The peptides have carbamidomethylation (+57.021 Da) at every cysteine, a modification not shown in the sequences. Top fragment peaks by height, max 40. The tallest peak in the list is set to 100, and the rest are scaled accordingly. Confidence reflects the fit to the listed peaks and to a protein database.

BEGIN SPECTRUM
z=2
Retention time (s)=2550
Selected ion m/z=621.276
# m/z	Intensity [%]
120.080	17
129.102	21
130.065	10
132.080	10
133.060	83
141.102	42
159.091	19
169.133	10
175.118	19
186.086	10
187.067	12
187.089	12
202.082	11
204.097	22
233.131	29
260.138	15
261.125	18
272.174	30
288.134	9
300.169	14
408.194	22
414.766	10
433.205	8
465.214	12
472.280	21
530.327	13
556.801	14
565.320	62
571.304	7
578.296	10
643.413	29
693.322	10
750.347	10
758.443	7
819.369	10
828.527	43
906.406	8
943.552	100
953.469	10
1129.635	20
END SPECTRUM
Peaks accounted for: y1 133.060 | y2 204.097 | b2 261.125 | b3 408.194 | b4 465.214 | b5 578.296 | b6 693.322 | b7 750.347 | y2-H2O 186.086 | y2-NH3 187.067 | b8-H2O 819.369 | b9-H2O 906.406 | a2 233.131 | int(FGLD) 433.205 | F immonium 120.080
Rank 1: M(+15.99)LFGLDGSSNAN
Posterior probability: 0.99
Mods: oxidation on M1 | Monoisotopic mass: 1240.5394 Da | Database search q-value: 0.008 | Source protein: Transcription termination factor 2 (CELE_T23H2.3, P91494) | Species: Caenorhabditis elegans | Neutral mass: 1240.537 Da | Order not fixed by the main ion series: M1-L2, S8-N10

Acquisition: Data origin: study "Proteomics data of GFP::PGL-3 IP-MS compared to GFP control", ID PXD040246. The sample derives from Caenorhabditis elegans. Sample conditions: material: embryos; treatment: heat stress (26 °C); extract: GFP-Trap immunoprecipitation. The peptides result from digestion with trypsin. Mass spectrometer Orbitrap Exploris 480, fragmentation HCD.